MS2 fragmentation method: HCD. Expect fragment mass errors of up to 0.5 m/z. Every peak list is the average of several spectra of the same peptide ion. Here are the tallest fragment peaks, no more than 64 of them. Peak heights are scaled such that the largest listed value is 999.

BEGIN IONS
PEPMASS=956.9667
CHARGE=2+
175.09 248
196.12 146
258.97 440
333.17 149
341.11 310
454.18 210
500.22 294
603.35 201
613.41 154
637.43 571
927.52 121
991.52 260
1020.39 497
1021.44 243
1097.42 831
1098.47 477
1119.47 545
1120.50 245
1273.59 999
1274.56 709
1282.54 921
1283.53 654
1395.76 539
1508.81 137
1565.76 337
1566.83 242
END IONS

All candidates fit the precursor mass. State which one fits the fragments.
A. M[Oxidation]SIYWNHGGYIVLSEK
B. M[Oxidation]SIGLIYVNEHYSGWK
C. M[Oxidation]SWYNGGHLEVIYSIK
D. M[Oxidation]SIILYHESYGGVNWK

The answer is B. Matches among the b and y ions: 2 for A, 9 for B, 1 for C and 3 for D.

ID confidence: 99%
Ions assigned:
- y2, 333.17
- b5-H2O, 500.22
- a6, 603.35
- b6-H2O, 613.41
- b11++, 637.43
- y8, 1020.39
- y8 iso1, 1021.44
- y9, 1119.47
- y9 iso1, 1120.50
- b11, 1273.59
- b11 iso1, 1274.56
- y10, 1282.54
- y10 iso1, 1283.53
- y11, 1395.76
- y12, 1508.81
- y13, 1565.76
- y13 iso1, 1566.83